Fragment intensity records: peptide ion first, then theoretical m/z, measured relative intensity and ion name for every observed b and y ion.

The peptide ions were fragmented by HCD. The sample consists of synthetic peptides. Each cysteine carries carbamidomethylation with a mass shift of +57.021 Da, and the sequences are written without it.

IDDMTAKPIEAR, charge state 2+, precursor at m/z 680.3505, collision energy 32
585.336;100 (y5),344.145;44 (b3),784.468;40 (y7),885.515;38 (y8),246.156;34 (y2),
713.430;31 (y6),623.808;28 (y11²⁺),566.295;26 (y10²⁺),508.781;18 (y9²⁺),443.261;9 (y8²⁺),
1131.583;9 (y10),1016.556;8 (y9),175.119;7 (y1),229.118;6 (b2),1246.610;6 (y11),
576.233;4 (b5),647.271;4 (b6),475.186;3 (b4),1114.545;3 (b10),357.219;2 (y6²⁺),
375.199;2 (y3),488.283;2 (y4),557.776;2 (b10²⁺),775.365;1 (b7)

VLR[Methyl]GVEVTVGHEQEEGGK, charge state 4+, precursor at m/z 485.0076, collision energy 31
668.409;100 (b6),585.773;79 (y11²⁺),485.715;72 (y9²⁺),535.249;45 (y10²⁺),613.318;32 (y17³⁺),
970.422;29 (y9),457.204;28 (y8²⁺),776.342;28 (y7),539.366;27 (b5),635.307;26 (y12²⁺),
261.156;18 (y3),767.477;13 (b7),334.708;10 (b6²⁺),390.198;10 (y4),440.298;10 (b4),
647.299;10 (y6),913.401;9 (y8),147.113;8 (y1),519.241;7 (y5),575.624;7 (y16³⁺),
699.828;7 (y13²⁺),204.134;5 (y2),1069.491;5 (y10),383.277;4 (b3),434.766;2 (b8²⁺),
777.873;2 (y15²⁺),868.525;2 (b8),1170.539;2 (y11),213.160;1 (b2)

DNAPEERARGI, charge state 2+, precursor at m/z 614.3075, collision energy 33
556.794;100 (y10²⁺),230.077;25 (b2),351.206;11 (y6²⁺),464.254;9 (y8²⁺),520.249;9 (b9²⁺),
301.114;6 (b3),499.773;6 (y9²⁺),286.685;5 (y5²⁺),416.262;3 (y4),572.363;3 (y5),
927.501;3 (y8),189.123;1 (y2),701.405;1 (y6)

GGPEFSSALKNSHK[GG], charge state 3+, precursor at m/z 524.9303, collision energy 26
616.823;100 (y10²⁺),729.870;59 (y12²⁺),681.344;52 (y11²⁺),543.289;48 (y9²⁺),115.050;14 (b2),
261.156;14 (y1),341.146;10 (b4),499.773;10 (y8²⁺),599.290;10 (y4),758.381;10 (y13²⁺),
212.103;7 (b3),727.385;7 (y5),656.818;3 (b13²⁺)

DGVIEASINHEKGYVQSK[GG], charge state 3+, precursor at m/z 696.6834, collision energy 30
908.963;100 (y15²⁺),852.421;90 (y14²⁺),272.124;84 (b3),348.188;58 (y2),787.900;53 (y13²⁺),
261.156;28 (y1),795.400;24 (y6),752.381;22 (y12²⁺),173.056;14 (b2),652.323;13 (y10²⁺),
476.246;11 (y3),385.208;9 (b4),575.315;8 (y4),708.865;8 (y11²⁺),923.495;7 (y7),
1052.537;7 (y8),1189.596;7 (y9),1303.639;6 (y10),514.251;5 (b5),595.302;4 (y9²⁺),
738.378;4 (y5),958.497;4 (y16²⁺)

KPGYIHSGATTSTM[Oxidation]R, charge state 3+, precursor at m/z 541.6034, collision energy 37
927.420;100 (y9),446.240;97 (b4),559.324;97 (b5),712.329;82 (y6),611.282;76 (y5),
840.388;74 (y8),510.234;68 (y4),747.854;65 (y14²⁺),532.743;59 (y10²⁺),348.695;53 (b6²⁺),
1064.479;50 (y10),420.722;44 (b8²⁺),783.367;44 (y7),175.119;41 (y1),226.155;29 (b2),
696.383;29 (b6),392.211;26 (b7²⁺),423.202;26 (y3),456.240;24 (b9²⁺),699.328;21 (y13²⁺),
1113.569;21 (b11),356.668;18 (y6²⁺),557.288;18 (b11²⁺),589.285;15 (y11²⁺),506.764;9 (b10²⁺),
911.473;9 (b9),212.105;6 (y3²⁺),322.154;6 (y2),670.817;6 (y12²⁺)

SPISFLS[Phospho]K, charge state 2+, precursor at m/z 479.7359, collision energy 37
185.092;100 (b2),645.361;63 (b6),532.277;60 (b5),147.113;42 (y1),298.176;24 (b3),
385.208;7 (b4),314.111;6 (y2),661.296;4 (y5)

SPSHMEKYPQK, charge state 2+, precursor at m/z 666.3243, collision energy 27
372.224;100 (y3),574.282;83 (y9²⁺),530.766;73 (y8²⁺),960.424;64 (b8),593.271;40 (b10²⁺),
923.466;36 (y7),535.287;30 (y4),797.361;29 (b7),622.808;16 (y10²⁺),669.266;15 (b6),
409.183;14 (b4),792.425;14 (y6),540.224;12 (b5),1060.524;10 (y8),147.113;9 (y1)